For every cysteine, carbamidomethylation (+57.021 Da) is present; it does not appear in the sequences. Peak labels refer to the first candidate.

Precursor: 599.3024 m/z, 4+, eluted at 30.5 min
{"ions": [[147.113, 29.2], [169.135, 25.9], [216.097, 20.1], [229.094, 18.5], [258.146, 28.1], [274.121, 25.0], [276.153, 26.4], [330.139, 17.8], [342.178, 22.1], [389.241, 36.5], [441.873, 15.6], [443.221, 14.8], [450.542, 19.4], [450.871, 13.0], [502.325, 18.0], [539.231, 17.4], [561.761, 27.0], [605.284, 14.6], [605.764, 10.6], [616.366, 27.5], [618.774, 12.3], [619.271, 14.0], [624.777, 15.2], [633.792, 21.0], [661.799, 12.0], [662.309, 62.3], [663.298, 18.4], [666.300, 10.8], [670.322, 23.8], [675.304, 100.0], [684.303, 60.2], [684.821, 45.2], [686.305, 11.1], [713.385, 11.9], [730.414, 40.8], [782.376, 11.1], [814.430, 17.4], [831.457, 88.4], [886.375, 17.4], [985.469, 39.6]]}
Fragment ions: y1 at 147.113; y2 at 276.153; y3 at 389.241; y4 at 502.325; y5 at 616.366; y6 at 730.414; y7 at 831.457; b2 at 274.121; b4 at 539.231; b5 at 686.305; b7 at 886.375; b8 at 985.469; b9++ at 561.761; b10++ at 605.284; b11++ at 633.792; b12++ at 684.303; b14++ at 782.376; y2-H2O at 258.146; y6-NH3 at 713.385; y7-NH3 at 814.430; b11-H2O++ at 624.777; b12-H2O++ at 675.304; int(TN) at 216.097; int(NN) at 229.094; int(TNN) at 330.139; int(NNL) at 342.178
Peptide: LCQHFEAVHSGTPVTNNLLEK
Estimated confidence: 0.99
Molecular formula: C104H164N30O33S
Intensity explained: 72%
Bonds covered: 16 of 20
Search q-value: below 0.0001
Source protein: Sperm acrosome-associated protein 9 (SPACA9, Q96E40)
Residues: 79-99
Observed mass: 2393.180 Da

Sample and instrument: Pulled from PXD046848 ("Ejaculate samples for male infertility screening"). The sample is from Homo sapiens. Peptides were generated by digestion with trypsin. The instrument in this experiment was Q Exactive HF.